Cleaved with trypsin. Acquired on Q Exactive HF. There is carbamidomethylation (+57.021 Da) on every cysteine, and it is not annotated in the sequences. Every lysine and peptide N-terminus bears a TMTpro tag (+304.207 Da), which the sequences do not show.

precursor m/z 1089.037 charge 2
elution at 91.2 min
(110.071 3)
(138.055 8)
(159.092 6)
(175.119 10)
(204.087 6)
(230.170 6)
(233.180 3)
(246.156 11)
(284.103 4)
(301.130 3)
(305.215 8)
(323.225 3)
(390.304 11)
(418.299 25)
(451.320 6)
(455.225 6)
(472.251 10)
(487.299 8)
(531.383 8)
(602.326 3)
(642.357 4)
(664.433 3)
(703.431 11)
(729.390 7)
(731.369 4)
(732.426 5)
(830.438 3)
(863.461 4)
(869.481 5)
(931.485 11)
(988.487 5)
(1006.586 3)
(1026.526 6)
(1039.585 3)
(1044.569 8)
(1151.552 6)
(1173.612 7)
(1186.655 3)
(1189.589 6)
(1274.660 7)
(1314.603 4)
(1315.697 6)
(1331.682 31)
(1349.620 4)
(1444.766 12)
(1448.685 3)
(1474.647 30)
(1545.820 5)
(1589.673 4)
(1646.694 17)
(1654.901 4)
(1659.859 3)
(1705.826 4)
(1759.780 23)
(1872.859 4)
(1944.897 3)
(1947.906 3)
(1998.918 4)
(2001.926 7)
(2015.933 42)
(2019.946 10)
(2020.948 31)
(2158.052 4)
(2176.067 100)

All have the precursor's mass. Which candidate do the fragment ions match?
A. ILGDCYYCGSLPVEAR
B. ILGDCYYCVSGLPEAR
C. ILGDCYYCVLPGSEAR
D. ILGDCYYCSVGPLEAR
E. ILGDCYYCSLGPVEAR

Best fit: B

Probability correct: 0.99
Assigned peaks: 175.119 (y1), 246.156 (y2), 305.215 (whole tag), 390.304 (a1), 418.299 (b1), 455.225 (y4-NH3), 472.251 (y4), 531.383 (b2), 642.357 (y6), 703.431 (b4), 729.390 (y7), 863.461 (b5), 988.487 (y9), 1026.526 (b6), 1151.552 (y10), 1189.589 (b7), 1349.620 (b8), 1448.685 (b9), 1474.647 (y12), 1589.673 (y13), 1646.694 (y14), 1705.826 (b12), 1759.780 (y15)